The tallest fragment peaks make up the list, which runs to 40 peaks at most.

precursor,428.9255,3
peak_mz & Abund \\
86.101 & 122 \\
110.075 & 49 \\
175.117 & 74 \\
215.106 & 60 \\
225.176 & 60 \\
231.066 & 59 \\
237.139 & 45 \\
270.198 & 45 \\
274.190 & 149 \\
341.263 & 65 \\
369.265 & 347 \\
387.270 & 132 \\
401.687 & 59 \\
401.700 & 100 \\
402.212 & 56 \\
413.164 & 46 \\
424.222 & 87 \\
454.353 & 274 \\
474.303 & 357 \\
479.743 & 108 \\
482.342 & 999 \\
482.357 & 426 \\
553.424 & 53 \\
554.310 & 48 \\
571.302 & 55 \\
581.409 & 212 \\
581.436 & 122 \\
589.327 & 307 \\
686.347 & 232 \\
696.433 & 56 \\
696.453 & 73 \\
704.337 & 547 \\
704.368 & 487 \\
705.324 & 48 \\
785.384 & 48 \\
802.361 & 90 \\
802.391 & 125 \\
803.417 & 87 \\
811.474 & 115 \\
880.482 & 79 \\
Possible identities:
1) RIVLVDDSIVR: 99%
Modified residues: none
Calculated monoisotopic mass: 1283.7561 Da
Bond coverage: 9 of 10
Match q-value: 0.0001
From protein: Amidophosphoribosyltransferase (PPAT, Q06203)
Position in protein: 384-394
Organism: Homo sapiens
Neutral mass: 1283.755 Da
Residues whose order the peaks leave open: R1-I2
Peak assignments: b4 at 482.342, y6 at 704.368, y4 at 474.303, b3 at 369.265, y5 at 589.327, y6-18 at 686.347, b5 at 581.409, y2 at 274.190, y3 at 387.270, b7 at 811.474, y7 at 803.417, b8-18 at 880.482, y1 at 175.117, a3 at 341.263, y7(2+) at 402.212, b6 at 696.433, b2 at 270.198

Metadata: The sample material stems from Homo sapiens. Tryptic digest of 4 µg cell lysate injected directly onto a 2 m, 100 µm i.d. monolithic silica C18 capillary column; 8 h gradient at 500 nL/min; TripleTOF 5600; triplicate measurements. Experimental condition: strain: induced pluripotent stem cell line 606A1, passage 46; material: cell lysate. Digestion: trypsin. The instrument was TripleTOF 5600.